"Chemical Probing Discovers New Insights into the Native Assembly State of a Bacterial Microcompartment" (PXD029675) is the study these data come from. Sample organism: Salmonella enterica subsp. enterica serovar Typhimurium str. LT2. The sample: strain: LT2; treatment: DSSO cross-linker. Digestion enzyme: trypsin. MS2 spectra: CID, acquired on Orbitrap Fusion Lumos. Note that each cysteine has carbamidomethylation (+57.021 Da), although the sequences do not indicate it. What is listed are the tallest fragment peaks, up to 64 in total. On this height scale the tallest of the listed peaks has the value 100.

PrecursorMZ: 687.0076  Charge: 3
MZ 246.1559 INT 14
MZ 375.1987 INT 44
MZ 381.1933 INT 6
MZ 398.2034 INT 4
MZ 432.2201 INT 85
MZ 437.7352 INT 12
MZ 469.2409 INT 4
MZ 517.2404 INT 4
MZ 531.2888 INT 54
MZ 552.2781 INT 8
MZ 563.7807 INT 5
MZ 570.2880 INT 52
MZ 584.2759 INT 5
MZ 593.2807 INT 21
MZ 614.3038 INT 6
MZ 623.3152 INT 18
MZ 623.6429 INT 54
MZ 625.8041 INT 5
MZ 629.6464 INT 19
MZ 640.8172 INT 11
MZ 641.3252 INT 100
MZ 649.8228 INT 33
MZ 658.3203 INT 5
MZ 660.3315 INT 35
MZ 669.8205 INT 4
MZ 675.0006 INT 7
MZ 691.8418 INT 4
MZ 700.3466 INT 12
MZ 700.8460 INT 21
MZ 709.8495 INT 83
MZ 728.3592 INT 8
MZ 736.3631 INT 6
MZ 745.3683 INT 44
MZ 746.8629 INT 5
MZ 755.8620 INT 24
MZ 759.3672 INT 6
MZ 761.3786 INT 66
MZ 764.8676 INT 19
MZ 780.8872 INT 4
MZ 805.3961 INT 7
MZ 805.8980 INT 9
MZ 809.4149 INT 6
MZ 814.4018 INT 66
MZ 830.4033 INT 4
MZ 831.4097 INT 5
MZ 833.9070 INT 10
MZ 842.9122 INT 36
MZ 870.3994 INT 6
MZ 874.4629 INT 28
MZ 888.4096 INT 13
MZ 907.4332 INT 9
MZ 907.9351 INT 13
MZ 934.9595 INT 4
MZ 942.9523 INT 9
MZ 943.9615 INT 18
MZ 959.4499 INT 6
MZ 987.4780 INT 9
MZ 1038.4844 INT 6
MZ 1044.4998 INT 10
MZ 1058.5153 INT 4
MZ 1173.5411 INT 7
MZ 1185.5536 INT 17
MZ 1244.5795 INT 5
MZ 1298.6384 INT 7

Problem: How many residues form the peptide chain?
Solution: 21 residues long.

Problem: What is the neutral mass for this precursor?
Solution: Take the m/z, subtract 1.00728, multiply what remains by 3, and you get 2058.001 Da.

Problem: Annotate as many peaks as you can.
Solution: {"246.1559": "y2 +AR", "375.1987": "y3 +E", "432.2201": "y4 +G", "531.2888": "y5 +V", "660.3315": "y6 +E", "761.3786": "y7 +T", "381.1933": "y7^2", "874.4629": "y8 +L", "437.7352": "y8^2", "625.8041": "y12^2", "709.8495": "y14^2 +PA", "745.3683": "y15^2 +A", "780.8872": "y16^2 +A", "831.4097": "y17^2 +T", "943.9615": "y19^2 +PQ", "629.6464": "y19^3", "398.2034": "b4", "570.2880": "b6 +TA", "641.3252": "b7 +A", "809.4149": "b9 +PA", "1038.4844": "b12 +GDG", "1185.5536": "b13 +F", "1298.6384": "b14 +L", "700.8460": "y14-H2O^2", "736.3631": "y15-H2O^2", "934.9595": "y19-H2O^2", "552.2781": "b6-H2O", "623.3152": "b7-H2O", "469.2409": "internal PQTAA"}

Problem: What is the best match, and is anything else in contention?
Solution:
* TAPQTAAPAGDGFLTEVGEAR	0.99